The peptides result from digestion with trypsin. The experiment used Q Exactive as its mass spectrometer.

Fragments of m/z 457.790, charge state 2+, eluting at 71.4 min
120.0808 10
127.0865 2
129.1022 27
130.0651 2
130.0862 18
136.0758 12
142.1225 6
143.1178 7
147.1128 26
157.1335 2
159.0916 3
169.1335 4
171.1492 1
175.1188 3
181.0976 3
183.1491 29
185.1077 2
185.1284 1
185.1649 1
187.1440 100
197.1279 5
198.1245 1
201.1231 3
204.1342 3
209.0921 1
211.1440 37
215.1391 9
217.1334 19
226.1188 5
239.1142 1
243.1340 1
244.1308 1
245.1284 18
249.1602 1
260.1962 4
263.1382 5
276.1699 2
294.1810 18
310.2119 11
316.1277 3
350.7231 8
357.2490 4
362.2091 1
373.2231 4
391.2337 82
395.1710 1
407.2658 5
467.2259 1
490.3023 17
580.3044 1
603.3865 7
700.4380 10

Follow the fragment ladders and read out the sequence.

Precursor: m/z 457.790; charge: 2+; neutral mass: 913.565 Da.

y ladder, starting at 19.018 for water plus a proton, read from the C-terminus:
y1 147.1128: +128.0950 = K
y2 294.1810: +147.0682 = F
y3 391.2337: +97.0527 = P
y4 490.3023: +99.0686 = V
y5 603.3865: +113.0842 = L/I
y6 700.4380: +97.0515 = P
Delta (MH+ - last y): 214.13 = a gap that fits L/I + T (order open)

Together the steps give <214.13>PLVPFK, with each open stretch written as its mass. I and L are not distinguished.

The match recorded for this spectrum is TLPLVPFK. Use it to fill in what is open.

214.13 = TL (calculated 214.132)
Peptide mass: 913.564 Da (calculated).

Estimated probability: 99%
What each peak is:
| m/z | ion |
|---|---|
| 187.1440 | a2 |
| 391.2337 | y3 |
| 211.1440 | int(LP) |
| 183.1491 | int(LP-CO) |
| 129.1022 | y1-H2O |
| 147.1128 | y1 |
| 217.1334 | int(PF-CO) |
| 130.0862 | y1-NH3 |
| 245.1284 | int(PF) |
| 294.1810 | y2 |
| 490.3023 | y4 |
| 310.2119 | int(PLV) |
| 120.0808 | immonium F |
| 700.4380 | y6 |
| 215.1391 | b2 |
| 350.7231 | y6^2 |
| 603.3865 | y5 |
| 197.1279 | b2-H2O |
| 407.2658 | y7^2 |
| 373.2231 | y3-H2O |
| 276.1699 | y2-H2O |